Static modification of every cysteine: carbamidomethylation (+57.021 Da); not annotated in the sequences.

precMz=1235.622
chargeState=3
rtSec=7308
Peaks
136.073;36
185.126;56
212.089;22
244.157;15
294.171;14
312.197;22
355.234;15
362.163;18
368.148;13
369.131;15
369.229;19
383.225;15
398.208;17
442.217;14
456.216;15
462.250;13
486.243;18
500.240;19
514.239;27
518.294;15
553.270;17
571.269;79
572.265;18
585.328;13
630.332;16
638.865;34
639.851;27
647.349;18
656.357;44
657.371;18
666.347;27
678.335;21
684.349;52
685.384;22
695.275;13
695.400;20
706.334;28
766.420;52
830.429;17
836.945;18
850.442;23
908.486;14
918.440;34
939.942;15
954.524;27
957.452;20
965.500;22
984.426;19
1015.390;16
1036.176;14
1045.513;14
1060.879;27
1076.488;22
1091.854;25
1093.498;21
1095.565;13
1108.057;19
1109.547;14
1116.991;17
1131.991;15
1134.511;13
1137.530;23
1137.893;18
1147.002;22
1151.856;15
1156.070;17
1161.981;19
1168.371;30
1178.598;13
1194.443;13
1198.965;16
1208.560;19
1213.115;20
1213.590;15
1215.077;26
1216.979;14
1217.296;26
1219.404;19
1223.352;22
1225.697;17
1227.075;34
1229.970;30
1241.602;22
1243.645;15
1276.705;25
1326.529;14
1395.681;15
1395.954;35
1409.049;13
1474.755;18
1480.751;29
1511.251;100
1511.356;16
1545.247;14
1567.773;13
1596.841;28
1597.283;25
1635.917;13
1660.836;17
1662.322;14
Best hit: unidentified

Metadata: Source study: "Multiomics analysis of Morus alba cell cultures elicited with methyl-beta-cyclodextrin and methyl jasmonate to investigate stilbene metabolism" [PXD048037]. Source organism: Morus alba. The sample: material: suspension culture cells; extract: total protein, phenol extraction, tryptic digest. Digestion of the proteins employed trypsin. Measured on 6550 iFunnel Q-TOF LC/MS (CID).